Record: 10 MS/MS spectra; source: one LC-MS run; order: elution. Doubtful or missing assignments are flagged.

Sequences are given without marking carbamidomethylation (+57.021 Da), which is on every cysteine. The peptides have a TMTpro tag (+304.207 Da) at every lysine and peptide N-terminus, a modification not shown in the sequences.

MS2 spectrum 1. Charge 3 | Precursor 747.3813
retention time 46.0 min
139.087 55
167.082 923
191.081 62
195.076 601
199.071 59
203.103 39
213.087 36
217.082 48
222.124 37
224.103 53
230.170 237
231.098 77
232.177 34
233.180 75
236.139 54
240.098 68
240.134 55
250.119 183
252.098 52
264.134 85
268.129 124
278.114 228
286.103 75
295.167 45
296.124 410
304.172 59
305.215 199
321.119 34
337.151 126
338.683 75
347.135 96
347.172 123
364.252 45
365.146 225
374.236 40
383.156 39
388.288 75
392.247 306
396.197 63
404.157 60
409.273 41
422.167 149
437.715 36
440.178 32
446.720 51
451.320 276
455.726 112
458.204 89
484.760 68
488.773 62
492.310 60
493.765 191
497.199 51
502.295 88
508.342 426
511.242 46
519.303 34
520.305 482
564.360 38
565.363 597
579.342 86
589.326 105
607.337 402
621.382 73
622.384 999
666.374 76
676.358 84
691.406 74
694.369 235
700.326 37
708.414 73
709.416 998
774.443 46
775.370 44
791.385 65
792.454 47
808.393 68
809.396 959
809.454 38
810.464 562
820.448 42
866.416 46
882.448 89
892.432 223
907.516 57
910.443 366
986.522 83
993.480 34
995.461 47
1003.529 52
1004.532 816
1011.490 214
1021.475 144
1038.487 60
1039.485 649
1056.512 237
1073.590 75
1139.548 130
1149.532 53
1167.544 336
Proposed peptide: no confident match

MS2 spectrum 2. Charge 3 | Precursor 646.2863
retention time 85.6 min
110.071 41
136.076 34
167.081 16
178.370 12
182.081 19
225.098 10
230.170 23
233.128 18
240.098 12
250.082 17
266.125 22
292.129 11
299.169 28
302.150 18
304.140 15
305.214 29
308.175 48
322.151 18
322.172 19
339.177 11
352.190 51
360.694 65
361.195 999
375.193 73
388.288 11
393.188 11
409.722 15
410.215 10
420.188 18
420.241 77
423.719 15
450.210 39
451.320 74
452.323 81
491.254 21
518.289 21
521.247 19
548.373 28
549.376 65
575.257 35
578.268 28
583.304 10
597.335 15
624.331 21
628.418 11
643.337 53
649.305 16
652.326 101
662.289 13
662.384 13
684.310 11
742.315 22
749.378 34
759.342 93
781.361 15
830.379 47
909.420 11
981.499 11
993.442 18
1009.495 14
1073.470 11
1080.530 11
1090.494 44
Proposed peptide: DYS[Phospho]PPYAPSHQQY - 0.99
Assignments: 652.326 b3-H3PO4, 759.342 y6, 420.241 b1, 830.379 y7, 1090.494 y9, 110.071 immonium H, 450.210 int(PSHQ), 575.257 y4, 749.378 b4-H3PO4, 136.076 immonium Y, 305.214 intact tag, 578.268 int(PSHQQ), 742.315 y6-NH3, 182.081 y1, 322.151 int(PSH), 420.188 y3-H2O, 993.442 y8, 304.140 int(PSH-H2O), 1009.495 b6-H3PO4, 662.289 y5, 1080.530 b7-H3PO4, 292.129 y2-H2O, 1073.470 y9-NH3, 393.188 int(APSH), 583.304 b2

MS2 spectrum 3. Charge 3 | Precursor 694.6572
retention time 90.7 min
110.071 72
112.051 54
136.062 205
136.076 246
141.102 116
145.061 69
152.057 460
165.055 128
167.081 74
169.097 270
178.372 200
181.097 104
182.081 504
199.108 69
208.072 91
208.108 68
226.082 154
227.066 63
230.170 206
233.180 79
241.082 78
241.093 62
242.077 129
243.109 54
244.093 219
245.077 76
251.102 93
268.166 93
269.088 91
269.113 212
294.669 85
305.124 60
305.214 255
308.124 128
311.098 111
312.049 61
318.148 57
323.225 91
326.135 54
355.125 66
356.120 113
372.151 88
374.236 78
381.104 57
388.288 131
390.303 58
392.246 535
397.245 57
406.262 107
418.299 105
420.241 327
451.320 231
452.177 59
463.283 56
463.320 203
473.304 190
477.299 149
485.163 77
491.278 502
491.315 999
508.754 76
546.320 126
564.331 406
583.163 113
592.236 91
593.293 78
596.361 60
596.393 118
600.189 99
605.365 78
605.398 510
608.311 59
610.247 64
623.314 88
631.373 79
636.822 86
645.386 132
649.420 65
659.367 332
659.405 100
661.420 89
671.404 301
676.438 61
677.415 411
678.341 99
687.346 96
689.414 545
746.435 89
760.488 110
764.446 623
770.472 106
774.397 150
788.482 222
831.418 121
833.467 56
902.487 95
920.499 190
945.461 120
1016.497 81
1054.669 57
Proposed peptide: TASISSS[Phospho]PSEGTPAVGSY - 0.70 or TASISS[Phospho]SPSEGTPAVGSY - 0.15 or TASISSSPSEGT[Phospho]PAVGSY - 0.05
Assignments (top candidate): 764.446 b5, 182.081 y1, 677.415 b4, 564.331 b3, 305.214 intact tag, 136.076 immonium Y, 269.113 y2, 920.499 b7-H3PO4, 477.299 b2, 308.124 y3-H2O, 546.320 b3-H2O, 406.262 b1, 659.405 b4-H2O, 251.102 y2-H2O, 268.166 int(PAV), 746.435 b5-H2O, 593.293 y6, 649.420 a4, 833.467 b6-H2O, 326.135 y3

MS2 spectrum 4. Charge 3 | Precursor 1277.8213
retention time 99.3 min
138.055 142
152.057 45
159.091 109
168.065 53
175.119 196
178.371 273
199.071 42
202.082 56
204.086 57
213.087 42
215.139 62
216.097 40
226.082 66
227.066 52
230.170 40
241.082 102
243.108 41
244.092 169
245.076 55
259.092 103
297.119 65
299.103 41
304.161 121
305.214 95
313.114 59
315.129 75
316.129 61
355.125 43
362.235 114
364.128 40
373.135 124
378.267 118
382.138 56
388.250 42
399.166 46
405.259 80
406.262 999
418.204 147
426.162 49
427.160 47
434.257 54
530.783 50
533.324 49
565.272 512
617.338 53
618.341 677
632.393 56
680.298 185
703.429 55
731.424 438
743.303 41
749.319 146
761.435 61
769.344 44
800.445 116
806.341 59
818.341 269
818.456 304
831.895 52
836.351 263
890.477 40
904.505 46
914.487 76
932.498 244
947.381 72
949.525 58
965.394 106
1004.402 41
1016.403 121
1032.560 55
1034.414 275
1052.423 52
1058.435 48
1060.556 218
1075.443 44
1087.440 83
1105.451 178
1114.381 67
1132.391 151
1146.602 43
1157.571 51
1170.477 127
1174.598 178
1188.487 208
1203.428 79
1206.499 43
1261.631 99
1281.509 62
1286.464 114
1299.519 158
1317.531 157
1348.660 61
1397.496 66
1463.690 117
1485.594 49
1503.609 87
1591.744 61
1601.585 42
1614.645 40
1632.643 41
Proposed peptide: TPDLSNQNSSDQANEEWET[Phospho]AS[Phospho]ESS[Phospho]DFNER - 0.90
Assignments: 406.262 b1, 618.341 b3, 565.272 y4, 731.424 b4, 818.456 b5, 836.351 y7-H3PO4, 932.498 b6, 1060.556 b7, 175.119 y1, 680.298 y5, 1174.598 b8, 244.092 int(DQ), 1132.391 y9-H3PO4, 418.204 y3, 749.319 y6-H3PO4, 373.135 int(NEE), 304.161 y2, 378.267 a1, 1463.690 b11, 800.445 b5-H2O, 159.091 immonium W, 965.394 y8-H3PO4, 259.092 int(EE), 241.082 int(EE-H2O), 1261.631 b9, 305.214 intact tag, 1203.428 y10-H3PO4, 914.487 b6-H2O, 315.129 int(DQA), 316.129 int(EW), 1348.660 b10, 1591.744 b12, 202.082 int(SN), 703.429 a4, 1032.560 a7, 1157.571 b8-NH3, 904.505 a6, 1146.602 a8, 355.125 int(NEE-H2O), 213.087 int(PD), 243.108 int(NQ), 216.097 int(DQ-CO)

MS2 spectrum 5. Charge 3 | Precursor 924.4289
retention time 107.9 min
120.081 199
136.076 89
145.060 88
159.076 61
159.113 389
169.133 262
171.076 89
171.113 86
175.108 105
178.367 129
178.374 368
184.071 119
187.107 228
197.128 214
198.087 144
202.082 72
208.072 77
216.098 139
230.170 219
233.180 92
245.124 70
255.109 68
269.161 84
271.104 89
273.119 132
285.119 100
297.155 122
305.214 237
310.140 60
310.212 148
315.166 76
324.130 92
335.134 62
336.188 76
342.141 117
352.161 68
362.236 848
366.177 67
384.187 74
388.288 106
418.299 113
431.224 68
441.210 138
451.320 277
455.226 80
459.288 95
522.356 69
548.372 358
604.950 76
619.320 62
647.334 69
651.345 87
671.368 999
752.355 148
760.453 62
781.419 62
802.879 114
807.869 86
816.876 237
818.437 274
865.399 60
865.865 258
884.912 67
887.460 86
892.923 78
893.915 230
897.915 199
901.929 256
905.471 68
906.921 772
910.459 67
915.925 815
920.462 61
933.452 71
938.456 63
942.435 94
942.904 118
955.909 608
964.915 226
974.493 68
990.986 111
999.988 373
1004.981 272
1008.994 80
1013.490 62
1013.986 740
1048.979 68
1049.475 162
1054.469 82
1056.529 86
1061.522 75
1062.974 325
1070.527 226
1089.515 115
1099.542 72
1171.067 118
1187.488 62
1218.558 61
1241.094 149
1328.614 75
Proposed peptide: GPPDFSS[Phospho]DEEREPTPVLGSGASVG - 0.80 or GPPDFS[Phospho]SDEEREPTPVLGSGASVG - 0.15
Assignments (top candidate): 671.368 b4, 362.236 b1, 915.925 b14-H3PO4++, 1013.986 b16-H3PO4++, 955.909 b14-H2O++, 159.113 int(SV-CO), 1062.974 b16++, 818.437 b5, 169.133 int(PV-CO), 865.865 b12++, 305.214 intact tag, 816.876 b12-H3PO4++, 187.107 int(SV), 964.915 b14++, 1070.527 b17-H3PO4++, 197.128 int(PV), 120.081 immonium F, 752.355 b11-H3PO4++, 310.212 int(PVL), 198.087 int(SGA-H2O), 216.098 int(SGA), 273.119 int(GSGA), 184.071 int(GSG-H2O), 1171.067 b20-H3PO4++, 1089.515 b8-H3PO4, 175.108 y2, 459.288 b2, 145.060 int(GS), 171.113 int(LG), 887.460 b6-H2O, 315.166 y4-H2O, 202.082 int(GSG), 647.334 y8, 974.493 b7-H3PO4, 905.471 b6, 1187.488 b8, 159.076 int(AS), 1218.558 b9-H3PO4, 310.140 int(PPD), 865.399 b13-H3PO4++

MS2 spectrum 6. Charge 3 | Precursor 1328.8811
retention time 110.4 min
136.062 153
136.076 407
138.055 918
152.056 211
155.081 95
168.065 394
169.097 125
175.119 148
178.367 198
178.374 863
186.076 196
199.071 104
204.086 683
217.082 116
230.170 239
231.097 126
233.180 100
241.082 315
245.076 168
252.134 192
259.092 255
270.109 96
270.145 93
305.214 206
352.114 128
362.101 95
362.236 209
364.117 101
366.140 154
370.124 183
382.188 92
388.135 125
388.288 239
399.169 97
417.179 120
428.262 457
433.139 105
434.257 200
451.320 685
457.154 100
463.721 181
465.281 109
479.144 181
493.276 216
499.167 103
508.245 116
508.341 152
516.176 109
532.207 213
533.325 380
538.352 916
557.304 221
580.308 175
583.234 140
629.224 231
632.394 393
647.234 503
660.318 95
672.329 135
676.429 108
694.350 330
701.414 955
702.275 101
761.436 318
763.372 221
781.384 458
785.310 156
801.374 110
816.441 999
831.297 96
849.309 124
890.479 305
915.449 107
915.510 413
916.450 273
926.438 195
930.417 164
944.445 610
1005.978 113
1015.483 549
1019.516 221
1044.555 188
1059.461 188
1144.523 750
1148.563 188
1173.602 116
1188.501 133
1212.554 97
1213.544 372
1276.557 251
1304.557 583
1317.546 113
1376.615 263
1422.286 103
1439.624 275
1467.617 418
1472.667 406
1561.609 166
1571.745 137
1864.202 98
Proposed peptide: GMSNSYAECYPATM[Oxidation]DDMAVDS[Phospho]DEEVDYSK - 0.98
Assignments: 816.441 y4, 701.414 y3, 538.352 y2, 1144.523 b8, 451.320 y1, 944.445 b6, 1304.557 b9, 1015.483 b7, 647.234 int(PATM[Oxidation]DD), 781.384 b5, 1467.617 b10, 915.510 y5, 136.076 immonium Y, 1472.667 y10-H3PO4, 694.350 b4, 1439.624 a10, 916.450 a6, 1276.557 a9, 763.372 b5-H2O, 493.276 b2, 532.207 int(PATM[Oxidation]D), 362.236 b1, 305.214 intact tag, 926.438 b6-H2O, 252.134 int(PAT-H2O), 1044.555 y6, 479.144 int(TM[Oxidation]DD), 580.308 b3, 1571.745 y11-H3PO4, 417.179 int(PATM[Oxidation]), 1173.602 y7, 465.281 a2, 433.139 int(DDMA), 364.117 int(TM[Oxidation]D), 362.101 int(DDM), 270.145 int(PAT)

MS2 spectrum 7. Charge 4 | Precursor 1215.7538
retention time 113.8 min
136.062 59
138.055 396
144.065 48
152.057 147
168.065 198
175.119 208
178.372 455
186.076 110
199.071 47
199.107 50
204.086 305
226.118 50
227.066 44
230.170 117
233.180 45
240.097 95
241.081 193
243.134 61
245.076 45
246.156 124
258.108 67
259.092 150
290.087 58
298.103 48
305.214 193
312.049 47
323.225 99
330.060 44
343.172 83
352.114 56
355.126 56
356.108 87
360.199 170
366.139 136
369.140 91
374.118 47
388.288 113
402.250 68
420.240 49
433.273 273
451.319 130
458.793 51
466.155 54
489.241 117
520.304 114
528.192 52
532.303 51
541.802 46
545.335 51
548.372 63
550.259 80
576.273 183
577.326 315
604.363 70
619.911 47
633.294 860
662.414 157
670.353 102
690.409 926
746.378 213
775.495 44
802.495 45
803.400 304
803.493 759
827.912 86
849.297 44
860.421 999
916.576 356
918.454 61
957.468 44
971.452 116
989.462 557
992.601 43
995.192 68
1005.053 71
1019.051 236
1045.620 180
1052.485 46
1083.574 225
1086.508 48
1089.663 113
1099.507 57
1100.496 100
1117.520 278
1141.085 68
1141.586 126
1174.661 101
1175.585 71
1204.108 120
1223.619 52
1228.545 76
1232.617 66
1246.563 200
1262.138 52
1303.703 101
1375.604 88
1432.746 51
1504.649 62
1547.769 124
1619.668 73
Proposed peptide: QSGLLLEEEEDGKEDS[Phospho]GGS[Phospho]S[Phospho]SEEDEEEQEGGLGSENAR - 0.30 or QSGLLLEEEEDGKEDS[Phospho]GGS[Phospho]SS[Phospho]EEDEEEQEGGLGSENAR - 0.30 or QSGLLLEEEEDGKEDS[Phospho]GGSS[Phospho]S[Phospho]EEDEEEQEGGLGSENAR - 0.30
Assignments (top candidate): 860.421 y9, 690.409 b4, 633.294 y6, 803.493 b5, 989.462 y10, 916.576 b6, 577.326 b3, 803.400 y8, 1117.520 y11, 433.273 b1, 1019.051 b13++, 1083.574 b14++, 746.378 y7, 175.119 y1, 1246.563 y12, 241.081 int(EE-H2O), 305.214 intact tag, 576.273 y5, 1045.620 b7, 360.199 y3, 662.414 a4, 259.092 int(EE), 1141.586 b15++ M+1, 246.156 y2, 1547.769 b11, 1204.108 b17-H3PO4++, 489.241 y4, 971.452 y10-H2O, 520.304 b2, 1174.661 b8, 1303.703 b9, 1100.496 y11-NH3, 240.097 int(EQ-H2O), 1375.604 y13, 356.108 int(EED-H2O), 343.172 y3-NH3, 550.259 y11-H2O++, 1228.545 y12-H2O, 1619.668 y15, 1141.085 b15++, 258.108 int(EQ), 1232.617 b18-H3PO4++, 1504.649 y14, 243.134 int(LE), 1099.507 y11-H2O, 1432.746 b10, 374.118 int(EED), 245.076 int(ED), 775.495 a5, 227.066 int(ED-H2O)

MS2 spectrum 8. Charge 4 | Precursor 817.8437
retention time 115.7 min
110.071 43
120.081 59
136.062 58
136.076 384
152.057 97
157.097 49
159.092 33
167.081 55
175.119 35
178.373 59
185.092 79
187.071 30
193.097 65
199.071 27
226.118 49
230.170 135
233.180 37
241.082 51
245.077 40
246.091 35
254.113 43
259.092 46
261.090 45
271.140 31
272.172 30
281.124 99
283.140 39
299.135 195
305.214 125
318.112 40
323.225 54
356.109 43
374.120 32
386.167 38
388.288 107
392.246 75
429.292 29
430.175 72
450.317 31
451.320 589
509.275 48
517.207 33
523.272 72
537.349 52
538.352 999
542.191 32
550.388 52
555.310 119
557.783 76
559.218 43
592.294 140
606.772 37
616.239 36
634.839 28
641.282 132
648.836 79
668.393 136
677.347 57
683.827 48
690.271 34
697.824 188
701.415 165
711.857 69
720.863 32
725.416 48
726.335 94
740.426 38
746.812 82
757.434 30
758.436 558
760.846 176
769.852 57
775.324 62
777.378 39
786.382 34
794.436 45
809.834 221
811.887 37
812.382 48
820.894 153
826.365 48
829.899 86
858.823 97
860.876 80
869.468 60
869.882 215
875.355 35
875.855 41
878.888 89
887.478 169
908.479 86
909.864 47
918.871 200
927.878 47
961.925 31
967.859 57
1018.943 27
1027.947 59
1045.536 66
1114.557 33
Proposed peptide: SYIGS[Phospho]NHS[Phospho]S[Phospho]LGSMSPSNMEGYSK - 0.95
Assignments: 538.352 y2, 451.320 y1, 758.436 y4, 136.076 immonium Y, 299.135 int(PSN), 887.478 y5, 701.415 y3, 668.393 b3, 305.214 intact tag, 555.310 b2, 281.124 int(PSN-H2O), 858.823 b12-H2O++, 908.479 b6-H3PO4, 746.812 b10-H3PO4++, 185.092 int(SP), 557.783 y7-H2O++, 392.246 b1, 430.175 int(PSNM), 523.272 b7-H3PO4++, 1045.536 b7-H3PO4, 775.324 b11-H3PO4++, 869.468 y5-H2O, 967.859 b14-H2O++, 167.081 int(SP-H2O), 157.097 int(SP-CO), 725.416 b4, 927.878 b14-H3PO4++, 261.090 int(ME), 794.436 b5-H3PO4, 110.071 immonium H, 559.218 int(PSNME), 318.112 int(MEG), 740.426 y4-H2O, 386.167 int(SPSN), 606.772 b8-H3PO4++, 616.239 int(PSNMEG), 246.091 int(NM), 690.271 b9-H3PO4++, 1114.557 y7-H2O, 187.071 int(EG)

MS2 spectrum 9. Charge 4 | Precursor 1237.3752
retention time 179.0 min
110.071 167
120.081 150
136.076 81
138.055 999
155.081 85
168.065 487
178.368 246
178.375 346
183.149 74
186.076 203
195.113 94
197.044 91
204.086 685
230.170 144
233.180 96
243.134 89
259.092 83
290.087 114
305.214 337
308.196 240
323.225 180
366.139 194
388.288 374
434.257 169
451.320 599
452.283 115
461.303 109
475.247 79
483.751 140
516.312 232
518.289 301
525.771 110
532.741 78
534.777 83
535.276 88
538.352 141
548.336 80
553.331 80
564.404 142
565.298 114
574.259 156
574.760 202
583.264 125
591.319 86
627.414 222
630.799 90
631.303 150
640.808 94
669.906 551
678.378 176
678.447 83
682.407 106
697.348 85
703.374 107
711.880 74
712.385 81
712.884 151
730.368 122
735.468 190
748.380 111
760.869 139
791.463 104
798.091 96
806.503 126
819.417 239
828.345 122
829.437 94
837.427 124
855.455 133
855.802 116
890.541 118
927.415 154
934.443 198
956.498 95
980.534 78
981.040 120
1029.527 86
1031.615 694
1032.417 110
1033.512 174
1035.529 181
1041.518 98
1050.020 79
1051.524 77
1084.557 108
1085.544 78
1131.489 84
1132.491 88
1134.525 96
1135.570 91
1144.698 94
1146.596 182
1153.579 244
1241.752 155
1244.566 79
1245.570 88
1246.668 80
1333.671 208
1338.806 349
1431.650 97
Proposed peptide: FTSSQTQS[Phospho]PT[Phospho]PPKPPS[Phospho]PSFELGLSNFPPLPGAAGNLK - 0.55 or FTSSQTQS[Phospho]PT[Phospho]PPKPPSPS[Phospho]FELGLSNFPPLPGAAGNLK - 0.15 or FTSSQTQS[Phospho]PT[Phospho]PPKPPSPSFELGLS[Phospho]NFPPLPGAAGNLK - 0.10 or none of these - 0.20
Assignments (top candidate): 1031.615 y8, 451.320 y1, 669.906 y11++, 1338.806 y11, 305.214 intact tag, 1153.579 b8-H3PO4, 308.196 int(PPL), 516.312 y8++, 627.414 int(PPK), 735.468 y4, 1241.752 y10, 120.081 immonium F, 564.404 y2, 855.455 b5, 806.503 y5, 452.283 b1, 1084.557 b7, 1431.650 b10-H3PO4, 956.498 b6, 1144.698 y9, 1029.527 b13-H3PO4++, 678.447 y3, 553.331 b2

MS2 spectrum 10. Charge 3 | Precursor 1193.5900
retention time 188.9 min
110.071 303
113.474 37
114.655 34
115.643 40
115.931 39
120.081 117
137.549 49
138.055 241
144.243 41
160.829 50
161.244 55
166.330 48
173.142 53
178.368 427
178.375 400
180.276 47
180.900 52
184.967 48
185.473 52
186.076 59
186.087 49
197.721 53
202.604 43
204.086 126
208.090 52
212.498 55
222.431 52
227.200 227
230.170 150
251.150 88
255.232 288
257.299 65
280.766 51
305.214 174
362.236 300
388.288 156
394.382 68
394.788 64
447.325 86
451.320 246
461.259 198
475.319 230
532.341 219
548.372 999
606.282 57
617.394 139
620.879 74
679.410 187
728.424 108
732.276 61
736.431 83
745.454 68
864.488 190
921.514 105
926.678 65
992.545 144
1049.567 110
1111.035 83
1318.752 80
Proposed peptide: GIGFGQGAGCLSTDTGEHLGLQFQQS[Phospho]PK - 0.99
Assignments: 548.372 y2, 110.071 immonium H, 362.236 b1, 451.320 y1, 475.319 b2, 532.341 b3, 864.488 b6, 679.410 b4, 305.214 intact tag, 992.545 b8, 617.394 y3-H3PO4, 120.081 immonium F, 1049.567 b9, 921.514 b7, 251.150 int(HL), 447.325 a2, 736.431 b5, 1318.752 y9-H3PO4, 745.454 y4-H3PO4, 186.087 int(GQ)

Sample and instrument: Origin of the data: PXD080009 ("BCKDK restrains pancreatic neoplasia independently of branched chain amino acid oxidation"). The sample under study is from Mus musculus. Mouse pancreas tissue from a KRAS G12D PanIN model was analysed to study the role of BCKDK and BCKDH complex loss in pancreatic neoplasia. Phosphopeptides were enriched and quantified with TMT 16-plex labelling. Pancreas ground under liquid nitrogen, lysed with SDC, S-trap tryptic digestion, TMTpro 16-plex labelling, Fe-NTA phosphopeptide enrichment, nanoLC Orbitrap Fusion Lumos with FAIMS, DDA hrMS2. Conditions of this sample: material: pancreas tissue; extract: phosphopeptide enrichment (Fe-NTA). The digestion used trypsin. Precursors were fragmented using HCD; instrument: Orbitrap Fusion Lumos.